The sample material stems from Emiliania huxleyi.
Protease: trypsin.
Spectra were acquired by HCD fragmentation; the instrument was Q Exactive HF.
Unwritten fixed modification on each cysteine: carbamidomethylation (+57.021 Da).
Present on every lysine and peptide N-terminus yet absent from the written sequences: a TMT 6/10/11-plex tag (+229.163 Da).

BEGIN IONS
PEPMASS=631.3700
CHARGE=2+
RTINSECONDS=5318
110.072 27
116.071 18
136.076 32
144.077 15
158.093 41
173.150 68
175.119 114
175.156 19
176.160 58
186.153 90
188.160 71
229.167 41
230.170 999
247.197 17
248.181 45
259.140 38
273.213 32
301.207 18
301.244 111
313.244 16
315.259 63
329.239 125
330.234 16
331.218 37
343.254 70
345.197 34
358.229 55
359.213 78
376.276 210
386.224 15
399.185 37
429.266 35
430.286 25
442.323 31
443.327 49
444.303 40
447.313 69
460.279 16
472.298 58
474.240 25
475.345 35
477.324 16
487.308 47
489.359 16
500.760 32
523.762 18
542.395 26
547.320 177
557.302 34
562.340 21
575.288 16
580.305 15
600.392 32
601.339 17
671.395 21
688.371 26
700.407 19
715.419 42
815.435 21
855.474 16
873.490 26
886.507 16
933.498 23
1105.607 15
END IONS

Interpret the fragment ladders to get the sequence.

The 2+ precursor at m/z 631.3700 corresponds to a neutral mass of 1260.725 Da.

y ladder, read from the C-terminal end, beginning with water plus a proton (19.018):
y1 175.119: +156.101 = R
y ion 547.320: +372.201 = a gap (residues unknown)
y ion 933.498: +386.178 = a gap (residues unknown)
End of the y ladder to MH+: 328.23 = V with the terminal +229.16

Beginning at a proton (1.007), read the b ions from the N-terminus:
b1 329.239: +328.232 = V with the terminal +229.16
b2 430.286: +101.047 = T
b3 487.308: +57.022 = G
b4 600.392: +113.084 = L/I
b5 715.419: +115.027 = D
b7 873.490: +158.071 = a gap, perhaps A + S, or G + T
Going from the last b ion to the whole peptide (MH+ minus water): 370.23 = a gap (residues unknown)

Across the two ladders, b 873.490 to the complement of y 175.119: 214.13 = a gap, perhaps L/I + T

Together the steps give VTGLD(158.071 Da)(214.13 Da)R, with each open stretch written as its mass. Read L as L or I.

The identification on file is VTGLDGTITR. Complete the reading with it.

158.071: GT, 158.069 by calculation
214.13: IT, 214.132 by calculation
Total: 1260.724 Da calculated, 1260.725 Da from the precursor.

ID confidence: high
Labelled peaks: y1 at 175.12; y5 at 547.32; y9 at 933.50; b1 at 329.24; b2 at 430.29; b3 at 487.31; b4 at 600.39; b5 at 715.42; b7 at 873.49; y1-NH3 at 158.09; y2-NH3 at 259.14; b7-H2O at 855.47; a1 at 301.24; whole tag at 230.17